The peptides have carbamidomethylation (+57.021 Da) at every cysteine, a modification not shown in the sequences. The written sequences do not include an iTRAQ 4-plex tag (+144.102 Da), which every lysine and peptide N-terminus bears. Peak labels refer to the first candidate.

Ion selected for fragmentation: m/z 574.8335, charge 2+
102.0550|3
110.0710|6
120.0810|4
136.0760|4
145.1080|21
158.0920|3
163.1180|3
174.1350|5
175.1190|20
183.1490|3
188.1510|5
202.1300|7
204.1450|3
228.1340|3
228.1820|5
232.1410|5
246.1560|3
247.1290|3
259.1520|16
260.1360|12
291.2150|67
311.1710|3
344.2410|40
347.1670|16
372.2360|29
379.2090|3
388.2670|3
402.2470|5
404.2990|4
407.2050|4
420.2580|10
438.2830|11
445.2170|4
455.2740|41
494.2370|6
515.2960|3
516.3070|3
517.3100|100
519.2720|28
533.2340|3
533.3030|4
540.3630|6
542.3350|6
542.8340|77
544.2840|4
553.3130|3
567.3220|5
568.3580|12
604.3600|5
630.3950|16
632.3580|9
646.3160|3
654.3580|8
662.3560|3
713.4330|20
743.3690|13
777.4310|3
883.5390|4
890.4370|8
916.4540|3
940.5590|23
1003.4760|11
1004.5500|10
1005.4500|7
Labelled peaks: 102.0550 [Imm-E] | 145.1080 [whole tag] | 174.1350 [a1] | 202.1300 [b1] | 259.1520 [b2] | 291.2150 [y1] | 344.2410 [a3] | 372.2360 [b3] | 402.2470 [y2-H2O] | 420.2580 [y2] | 455.2740 [b4-CH4SO] | 517.3100 [y3] | 519.2720 [b4] | 542.8340 [precursor-CH4SO^2] | 568.3580 [b5-CH4SO] | 604.3600 [a5] | 630.3950 [y4] | 632.3580 [b5] | 713.4330 [y5-CH4SO] | 777.4310 [y5] | 883.5390 [y7-CH4SO]
Proposed sequence: GGIM[Oxidation]LPEK, 99%
PTMs: oxidation on M4 | Elemental formula: C45[13C]6H89N11[15N]2O14S | Theoretical neutral mass: 1147.6515 Da | Mass error: +0.9 ppm | Bonds covered: 7 of 7 | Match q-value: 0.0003 | Neutral mass: 1147.652 Da | Order taken from the database: none

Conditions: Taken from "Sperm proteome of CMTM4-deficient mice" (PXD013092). This sample is of Mus musculus origin. Conditions of this sample: material: sperm; itraq mix: Cmtm4 knockout and wild type. Peptides were generated by digestion with trypsin. Acquisition was done on Q Exactive.